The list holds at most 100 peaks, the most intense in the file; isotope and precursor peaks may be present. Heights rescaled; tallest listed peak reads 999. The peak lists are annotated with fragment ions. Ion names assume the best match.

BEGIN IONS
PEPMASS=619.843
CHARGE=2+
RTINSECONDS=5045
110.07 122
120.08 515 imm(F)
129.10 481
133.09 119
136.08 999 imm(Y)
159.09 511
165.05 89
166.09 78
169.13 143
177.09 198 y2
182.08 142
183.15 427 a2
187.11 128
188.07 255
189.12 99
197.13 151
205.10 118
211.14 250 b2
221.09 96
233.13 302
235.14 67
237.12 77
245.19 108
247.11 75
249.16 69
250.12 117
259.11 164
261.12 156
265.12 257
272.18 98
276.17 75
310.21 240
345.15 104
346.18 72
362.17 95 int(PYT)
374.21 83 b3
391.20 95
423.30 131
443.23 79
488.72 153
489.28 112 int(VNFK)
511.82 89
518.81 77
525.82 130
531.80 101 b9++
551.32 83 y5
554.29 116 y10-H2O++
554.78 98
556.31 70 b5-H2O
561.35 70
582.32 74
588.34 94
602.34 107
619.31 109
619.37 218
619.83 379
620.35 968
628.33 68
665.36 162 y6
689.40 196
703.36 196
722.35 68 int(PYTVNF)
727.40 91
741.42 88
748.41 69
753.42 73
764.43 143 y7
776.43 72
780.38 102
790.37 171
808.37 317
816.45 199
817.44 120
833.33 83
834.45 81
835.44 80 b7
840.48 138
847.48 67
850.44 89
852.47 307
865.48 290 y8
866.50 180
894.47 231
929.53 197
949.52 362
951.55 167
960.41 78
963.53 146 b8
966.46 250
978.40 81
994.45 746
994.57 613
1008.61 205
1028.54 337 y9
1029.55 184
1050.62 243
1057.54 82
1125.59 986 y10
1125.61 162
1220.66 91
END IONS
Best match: LPYTVNFKVSA
Est. probability: 0.99
Lower-ranked matches: none in contention
Mods: none; Chemical formula: C59H91N13O16; Matched intensity: 28%; Protein: WD repeat-containing protein 11 (WDR11, Q9BZH6); Position in protein: 2-12; Taxon: Homo sapiens; Order not shown by the fragments: S10-A11

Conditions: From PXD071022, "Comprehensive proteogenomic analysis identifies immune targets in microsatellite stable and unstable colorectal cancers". Sample from Homo sapiens. Digestion protocol: none (no protease). These spectra were measured on Orbitrap Ascend.